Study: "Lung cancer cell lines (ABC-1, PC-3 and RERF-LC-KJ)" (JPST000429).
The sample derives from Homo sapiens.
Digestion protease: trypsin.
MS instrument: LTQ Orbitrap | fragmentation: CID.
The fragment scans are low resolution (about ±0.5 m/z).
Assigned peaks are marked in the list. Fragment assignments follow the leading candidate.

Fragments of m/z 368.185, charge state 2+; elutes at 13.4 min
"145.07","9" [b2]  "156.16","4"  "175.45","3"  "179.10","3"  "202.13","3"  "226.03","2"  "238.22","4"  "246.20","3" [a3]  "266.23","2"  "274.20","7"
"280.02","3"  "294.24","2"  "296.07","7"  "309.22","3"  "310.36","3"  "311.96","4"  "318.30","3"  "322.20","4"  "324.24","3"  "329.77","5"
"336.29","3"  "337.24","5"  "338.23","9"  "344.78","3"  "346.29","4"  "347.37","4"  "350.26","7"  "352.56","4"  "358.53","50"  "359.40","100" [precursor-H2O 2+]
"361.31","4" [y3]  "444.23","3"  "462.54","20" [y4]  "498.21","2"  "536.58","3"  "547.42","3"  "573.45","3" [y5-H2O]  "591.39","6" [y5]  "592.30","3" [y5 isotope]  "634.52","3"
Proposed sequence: SGETSVR (95%)
Modified residues: none
Molecular formula: C28H50N10O13
Calculated mass: 734.3559 Da
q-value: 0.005
From protein: E3 ubiquitin-protein ligase HUWE1 (HUWE1, Q7Z6Z7)
Order not fixed by the main ion series: S1-G2, S5-R7